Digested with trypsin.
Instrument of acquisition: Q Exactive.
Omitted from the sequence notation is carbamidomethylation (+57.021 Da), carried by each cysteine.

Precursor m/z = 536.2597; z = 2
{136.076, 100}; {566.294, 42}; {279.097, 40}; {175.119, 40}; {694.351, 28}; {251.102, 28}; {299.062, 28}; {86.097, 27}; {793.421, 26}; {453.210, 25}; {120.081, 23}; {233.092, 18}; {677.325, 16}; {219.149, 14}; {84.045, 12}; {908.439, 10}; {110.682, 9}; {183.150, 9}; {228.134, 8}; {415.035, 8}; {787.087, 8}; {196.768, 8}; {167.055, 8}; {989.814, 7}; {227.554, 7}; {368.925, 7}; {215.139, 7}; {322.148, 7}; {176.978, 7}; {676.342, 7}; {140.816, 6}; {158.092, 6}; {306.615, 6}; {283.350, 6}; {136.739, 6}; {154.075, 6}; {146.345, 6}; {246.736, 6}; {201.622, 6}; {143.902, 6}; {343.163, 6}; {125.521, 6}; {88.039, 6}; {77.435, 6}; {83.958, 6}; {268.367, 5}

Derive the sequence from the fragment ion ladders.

The precursor ion at m/z 536.2597 carries charge 2+, so its neutral mass is 1070.505 Da.

y ions, from the C-terminus, starting at water plus a proton (19.018):
y1 175.119: +156.101 = R
y3 453.210: +278.091 = a gap consistent with D + Y, or F + M, or M + M(+15.99)
y4 566.294: +113.084 = L/I
y5 694.351: +128.057 = Q
y6 793.421: +99.070 = V
y7 908.439: +115.018 = D
Gap from the last y ion to MH+: 163.07 = Y

Reading, N- to C-terminus: YDVQL<gap 278.091>R (unresolved stretches are given as masses). Read L as L or I.

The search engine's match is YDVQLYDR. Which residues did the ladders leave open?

- YD: calculated 278.090, observed 278.091
Calculated mass 1070.503 Da; observed 1070.505 Da.

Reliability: high
Fragment annotation:
mz,ion
175.119,y1
453.210,y3
566.294,y4
694.351,y5
793.421,y6
908.439,y7
279.097,b2
158.092,y1-NH3
676.342,y5-H2O
677.325,y5-NH3
251.102,a2
228.134,int. VQ
343.163,int. DVQ
84.045,immonium Q-NH3
86.097,immonium L/I
88.039,immonium D
136.076,immonium Y